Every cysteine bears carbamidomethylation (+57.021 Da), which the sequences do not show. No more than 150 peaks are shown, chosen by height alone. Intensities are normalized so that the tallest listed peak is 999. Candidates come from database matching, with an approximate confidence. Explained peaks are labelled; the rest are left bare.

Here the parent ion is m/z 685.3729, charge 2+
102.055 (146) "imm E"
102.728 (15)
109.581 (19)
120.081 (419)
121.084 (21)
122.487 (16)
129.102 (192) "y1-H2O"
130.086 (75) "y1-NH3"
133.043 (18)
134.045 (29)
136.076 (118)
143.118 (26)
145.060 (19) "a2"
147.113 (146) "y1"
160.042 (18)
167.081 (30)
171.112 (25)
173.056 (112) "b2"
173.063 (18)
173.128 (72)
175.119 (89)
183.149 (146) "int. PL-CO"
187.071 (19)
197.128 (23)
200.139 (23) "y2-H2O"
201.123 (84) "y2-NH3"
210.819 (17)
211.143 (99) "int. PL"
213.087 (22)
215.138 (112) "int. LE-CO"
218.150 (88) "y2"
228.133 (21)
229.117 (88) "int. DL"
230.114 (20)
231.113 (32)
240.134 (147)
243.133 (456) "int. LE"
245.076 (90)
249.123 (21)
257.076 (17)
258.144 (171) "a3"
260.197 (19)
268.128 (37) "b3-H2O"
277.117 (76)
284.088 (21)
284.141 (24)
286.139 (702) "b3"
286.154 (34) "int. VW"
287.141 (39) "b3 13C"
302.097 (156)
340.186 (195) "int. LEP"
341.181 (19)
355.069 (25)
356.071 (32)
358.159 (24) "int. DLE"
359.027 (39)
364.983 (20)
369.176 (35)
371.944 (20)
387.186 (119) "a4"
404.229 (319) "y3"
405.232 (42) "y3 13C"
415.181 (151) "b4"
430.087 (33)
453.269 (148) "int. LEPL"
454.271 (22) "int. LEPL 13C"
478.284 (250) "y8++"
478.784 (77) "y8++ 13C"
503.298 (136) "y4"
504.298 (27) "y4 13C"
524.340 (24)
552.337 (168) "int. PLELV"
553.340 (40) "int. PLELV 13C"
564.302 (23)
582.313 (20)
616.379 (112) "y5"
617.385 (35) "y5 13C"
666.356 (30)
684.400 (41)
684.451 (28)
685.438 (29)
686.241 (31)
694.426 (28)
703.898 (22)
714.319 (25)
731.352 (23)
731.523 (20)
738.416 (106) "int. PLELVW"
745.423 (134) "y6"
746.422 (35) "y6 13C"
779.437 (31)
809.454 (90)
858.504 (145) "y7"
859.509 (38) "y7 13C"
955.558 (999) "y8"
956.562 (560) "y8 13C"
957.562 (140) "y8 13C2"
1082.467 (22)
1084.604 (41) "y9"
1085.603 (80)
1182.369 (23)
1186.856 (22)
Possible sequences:
1. GDLEPLELVWAK: very strong, 99%
Precursor mass error: +1.7 ppm
Bonds covered: 10 of 11
From protein: Bromodomain and PHD finger-containing protein 3 (BRPF3, Q9ULD4)
Measured neutral mass: 1368.731 Da
Order not shown by the fragments: G1-D2

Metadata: The sample was obtained from Homo sapiens. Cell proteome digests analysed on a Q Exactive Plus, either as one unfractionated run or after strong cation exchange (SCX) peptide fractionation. Experimental condition: method: strong cation exchange fractionation; extract: strong cation exchange peptide fraction; fraction: SCX fraction 4. Protein cleavage by trypsin. Dissociation method: HCD.